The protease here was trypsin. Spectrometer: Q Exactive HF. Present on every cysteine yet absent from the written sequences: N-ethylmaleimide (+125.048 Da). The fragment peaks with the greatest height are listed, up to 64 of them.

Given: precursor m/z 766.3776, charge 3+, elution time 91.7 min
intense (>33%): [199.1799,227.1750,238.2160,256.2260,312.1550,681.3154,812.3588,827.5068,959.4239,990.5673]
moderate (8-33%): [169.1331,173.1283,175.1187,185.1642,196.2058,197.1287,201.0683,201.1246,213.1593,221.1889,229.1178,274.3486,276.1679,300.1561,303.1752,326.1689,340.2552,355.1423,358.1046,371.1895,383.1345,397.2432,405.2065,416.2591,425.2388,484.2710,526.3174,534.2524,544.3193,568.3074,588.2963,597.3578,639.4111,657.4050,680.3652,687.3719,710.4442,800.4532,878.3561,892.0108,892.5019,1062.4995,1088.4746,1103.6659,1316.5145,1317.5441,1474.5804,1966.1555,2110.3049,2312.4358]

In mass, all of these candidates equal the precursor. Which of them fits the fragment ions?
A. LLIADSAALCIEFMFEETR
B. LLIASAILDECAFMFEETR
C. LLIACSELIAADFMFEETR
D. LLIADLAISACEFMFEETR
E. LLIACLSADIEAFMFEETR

D, which is LLIADLAISACEFMFEETR. Matching b and y ions: 11 for A, 9 for B, 9 for C, 15 for D and 9 for E.

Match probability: 99%
Peak labels: 175.1187 = y1, 199.1799 = a2, 227.1750 = b2, 276.1679 = y2, 300.1561 = internal IAD, 340.2552 = b3, 371.1895 = internal ADLA, 405.2065 = y3, 526.3174 = b5, 534.2524 = y4, 639.4111 = b6, 681.3154 = y5, 710.4442 = b7, 812.3588 = y6, 959.4239 = y7, 1088.4746 = y8, 1316.5145 = y9, 1474.5804 = y11